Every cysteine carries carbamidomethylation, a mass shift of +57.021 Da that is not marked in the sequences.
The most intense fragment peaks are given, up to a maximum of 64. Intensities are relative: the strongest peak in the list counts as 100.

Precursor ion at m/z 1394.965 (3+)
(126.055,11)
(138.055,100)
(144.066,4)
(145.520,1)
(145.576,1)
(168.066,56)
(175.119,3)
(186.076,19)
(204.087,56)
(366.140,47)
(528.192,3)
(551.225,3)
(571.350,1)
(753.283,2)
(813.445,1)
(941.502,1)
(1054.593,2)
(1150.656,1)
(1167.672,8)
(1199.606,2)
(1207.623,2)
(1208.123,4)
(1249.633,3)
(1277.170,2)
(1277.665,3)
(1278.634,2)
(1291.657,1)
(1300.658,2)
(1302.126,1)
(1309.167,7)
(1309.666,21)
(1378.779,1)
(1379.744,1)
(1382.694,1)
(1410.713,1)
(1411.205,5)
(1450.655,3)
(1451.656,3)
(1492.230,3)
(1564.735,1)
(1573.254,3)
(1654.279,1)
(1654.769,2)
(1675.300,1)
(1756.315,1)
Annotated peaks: 138.055 = HexNAc fragment | 144.066 = HexNAc fragment | 145.576 = y2++ | 168.066 = HexNAc-2H2O | 175.119 = y1+ | 186.076 = HexNAc-H2O | 204.087 = HexNAc | 366.140 = HexHexNAc | 528.192 = Hex2HexNAc | 551.225 = y4+ | 571.350 = b5+ | 753.283 = y6+ | 813.445 = b7+ | 941.502 = b8+ | 1054.593 = b9+ | 1150.656 = b10-NH3+ | 1167.672 = b10+ | 1207.623 = Y0++ | 1208.123 = Y0++ M+1 | 1309.167 = Y1++ | 1309.666 = Y1++ M+1 | 1410.713 = Y2++
Rank 1: KIESINQQLLPLGNISDNM(ox)DR plus an N-glycan near 1769 Da; its composition is open, probable
Precursor neutral mass: 4181.873 Da

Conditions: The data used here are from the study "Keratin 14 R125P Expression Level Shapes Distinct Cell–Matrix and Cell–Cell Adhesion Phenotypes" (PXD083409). Taxonomy: Homo sapiens. Conditions of this sample: material: integrin adhesion complexes from keratinocytes; time: 72 h culture; extract: DTBP-crosslinked integrin adhesion complex isolation, in-gel trypsin digestion. Protease for the digest: trypsin. These spectra were measured on Q Exactive HF.